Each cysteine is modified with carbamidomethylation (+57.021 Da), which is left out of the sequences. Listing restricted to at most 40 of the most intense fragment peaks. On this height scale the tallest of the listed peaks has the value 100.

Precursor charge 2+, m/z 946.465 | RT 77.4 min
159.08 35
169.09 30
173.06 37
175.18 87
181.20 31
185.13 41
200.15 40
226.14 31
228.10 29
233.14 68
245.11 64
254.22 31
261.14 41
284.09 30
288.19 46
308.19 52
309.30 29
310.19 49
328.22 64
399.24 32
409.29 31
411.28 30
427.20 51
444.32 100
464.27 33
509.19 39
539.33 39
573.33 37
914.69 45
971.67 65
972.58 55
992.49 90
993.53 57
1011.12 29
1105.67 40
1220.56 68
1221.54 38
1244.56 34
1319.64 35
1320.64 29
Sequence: M(+15.99)PTVQVDIGYITNPGDR
Chance of being right: 0.90
PTMs: oxidation on M1
Fragment assignments:
- y4, 444.32
- y9, 992.49
- y1, 175.18
- y11, 1220.56
- b3-H2O, 328.22
- b2, 245.11
- y9 13C, 993.53
- b4-H2O, 427.20
- y10, 1105.67
- y11 13C, 1221.54
- b5, 573.33
- y12, 1319.64
- y12 13C, 1320.64
- b2-NH3, 228.10

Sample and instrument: The sample material stems from Mycolicibacterium smegmatis. Recorded for this sample: material: whole cells; medium: Middlebrook 7H9; time: mid-exponential phase (OD600 0.8); genotype: nagA deletion mutant. Digestion of the proteins employed trypsin. MS instrument: Orbitrap Fusion. Expect fragment mass errors of up to 0.5 m/z.